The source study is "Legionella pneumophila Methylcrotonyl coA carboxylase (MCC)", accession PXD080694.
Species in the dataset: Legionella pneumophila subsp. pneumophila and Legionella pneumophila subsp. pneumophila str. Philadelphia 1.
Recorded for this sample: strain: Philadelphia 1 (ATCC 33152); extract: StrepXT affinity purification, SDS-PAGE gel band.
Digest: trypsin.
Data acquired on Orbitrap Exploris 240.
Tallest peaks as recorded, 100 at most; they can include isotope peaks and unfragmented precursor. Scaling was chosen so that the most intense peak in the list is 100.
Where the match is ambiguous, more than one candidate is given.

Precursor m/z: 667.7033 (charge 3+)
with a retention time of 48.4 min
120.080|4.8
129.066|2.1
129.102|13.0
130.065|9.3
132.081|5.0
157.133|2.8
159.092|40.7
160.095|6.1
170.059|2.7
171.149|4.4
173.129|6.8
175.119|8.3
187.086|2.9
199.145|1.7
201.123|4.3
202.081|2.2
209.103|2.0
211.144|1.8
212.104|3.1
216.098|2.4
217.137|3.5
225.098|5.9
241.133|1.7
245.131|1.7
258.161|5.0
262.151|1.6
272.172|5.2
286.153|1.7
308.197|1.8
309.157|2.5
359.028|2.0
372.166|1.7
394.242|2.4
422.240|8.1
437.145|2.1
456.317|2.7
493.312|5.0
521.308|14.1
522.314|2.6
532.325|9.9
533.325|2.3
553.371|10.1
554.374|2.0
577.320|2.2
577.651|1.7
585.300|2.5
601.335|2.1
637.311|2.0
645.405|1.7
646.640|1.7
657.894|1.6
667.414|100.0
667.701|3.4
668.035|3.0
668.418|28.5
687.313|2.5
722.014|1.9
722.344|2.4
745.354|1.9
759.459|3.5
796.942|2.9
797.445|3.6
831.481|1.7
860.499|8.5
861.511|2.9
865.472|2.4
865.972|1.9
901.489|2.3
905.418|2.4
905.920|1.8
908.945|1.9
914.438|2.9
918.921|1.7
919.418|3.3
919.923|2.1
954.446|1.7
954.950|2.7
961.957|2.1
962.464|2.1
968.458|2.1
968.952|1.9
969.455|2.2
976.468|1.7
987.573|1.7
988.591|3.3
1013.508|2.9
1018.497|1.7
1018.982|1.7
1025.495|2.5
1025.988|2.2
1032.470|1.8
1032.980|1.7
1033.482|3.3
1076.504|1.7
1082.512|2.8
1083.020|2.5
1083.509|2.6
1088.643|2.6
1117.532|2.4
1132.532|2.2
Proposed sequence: SLAHYDIGGVKTNIPFLR
Probability correct: 0.99
Mods: none; Molecular formula: C92H145N25O25; Precursor error: +1.9 ppm; Share of listed intensity explained: 20%; Bond coverage: 11 of 17; Protein: Biotin carboxylase (lpg1829, Q5ZUG9); Taxon: Legionella pneumophila; Observed mass: 2000.088 Da; Order not fixed by the main ion series: S1-L2, Y5-D6, I7-G9, P15-L17
Fragment matches:
532.33 y4
860.50 y7
175.12 y1
422.24 y7-17^2+
173.13 a2
120.08 Imm-F
201.12 b2
797.45 y14^2+ isotope
759.46 y6
667.70 precursor^3+
988.59 y8
668.04 precursor^3+ isotope
914.44 b9
796.94 y14^2+
1013.51 b10
687.31 b6
865.47 y15^2+
533.33 y4 isotope
577.32 y15^3+
865.97 y15^2+ isotope
372.17 internal AHY
577.65 y15^3+ isotope
645.41 y5
657.89 y12^2+